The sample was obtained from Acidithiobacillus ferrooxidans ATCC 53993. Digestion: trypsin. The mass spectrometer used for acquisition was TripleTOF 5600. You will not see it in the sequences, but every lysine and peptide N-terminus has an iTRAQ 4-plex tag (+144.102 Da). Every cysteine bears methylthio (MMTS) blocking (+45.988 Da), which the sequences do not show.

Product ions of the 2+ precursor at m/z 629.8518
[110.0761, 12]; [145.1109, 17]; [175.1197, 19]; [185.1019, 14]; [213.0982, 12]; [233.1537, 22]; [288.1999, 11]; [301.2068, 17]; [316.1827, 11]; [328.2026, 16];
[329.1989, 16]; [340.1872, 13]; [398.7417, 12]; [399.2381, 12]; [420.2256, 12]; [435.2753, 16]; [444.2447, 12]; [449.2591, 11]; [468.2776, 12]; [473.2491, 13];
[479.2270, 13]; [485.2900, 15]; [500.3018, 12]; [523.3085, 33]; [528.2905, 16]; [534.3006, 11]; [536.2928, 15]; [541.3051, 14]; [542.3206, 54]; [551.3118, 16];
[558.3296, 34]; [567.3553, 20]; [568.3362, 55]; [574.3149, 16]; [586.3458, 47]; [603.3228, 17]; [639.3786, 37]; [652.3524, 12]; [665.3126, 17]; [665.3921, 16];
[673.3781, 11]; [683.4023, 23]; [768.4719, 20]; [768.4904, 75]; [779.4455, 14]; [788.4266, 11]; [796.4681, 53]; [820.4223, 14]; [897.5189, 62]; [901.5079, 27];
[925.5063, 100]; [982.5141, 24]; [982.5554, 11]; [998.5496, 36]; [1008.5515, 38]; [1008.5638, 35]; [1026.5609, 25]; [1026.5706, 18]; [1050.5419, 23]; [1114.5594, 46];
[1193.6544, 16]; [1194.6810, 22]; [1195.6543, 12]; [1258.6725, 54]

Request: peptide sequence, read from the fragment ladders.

The 2+ precursor at m/z 629.8518 corresponds to a neutral mass of 1257.689 Da.

b ladder, starting at 1.007 for a proton, read from the N-terminus:
b1 301.2068: +300.1995 = R with the terminal +144.10
b3 485.2900: +184.0832 = tentatively P + S, order unknown
b4 586.3458: +101.0558 = T
b5 683.4023: +97.0565 = P
b6 796.4681: +113.0658 = L/I
b7 925.5063: +129.0382 = E
b8 1026.5706: +101.0643 = T
Step from the final b ion to the whole peptide (MH+ - H2O): 214.12 = tentatively D + V, or L/I + T, order unknown

That gives R{184.0832}TPLET{214.12}; these steps do not settle the rest. Each L may be isoleucine.

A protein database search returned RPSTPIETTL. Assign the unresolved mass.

PS weighs 184.085, for the gap of 184.0832.
TL weighs 214.132, for the gap of 214.12.
Whole peptide: calculated 1257.705 Da, measured 1257.689.

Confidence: very high, 99%
Fragment matches:
mz,ion
145.1109,tag ion
233.1537,y2
301.2068,b1
316.1827,y3-H2O
340.1872,internal PIE
398.7417,b6++
468.2776,b3-NH3
485.2900,b3
568.3362,b4-H2O
586.3458,b4
665.3921,b5-H2O
673.3781,y6
683.4023,b5
779.4455,b6-NH3
796.4681,b6
925.5063,b7
1008.5638,b8-H2O
1026.5706,b8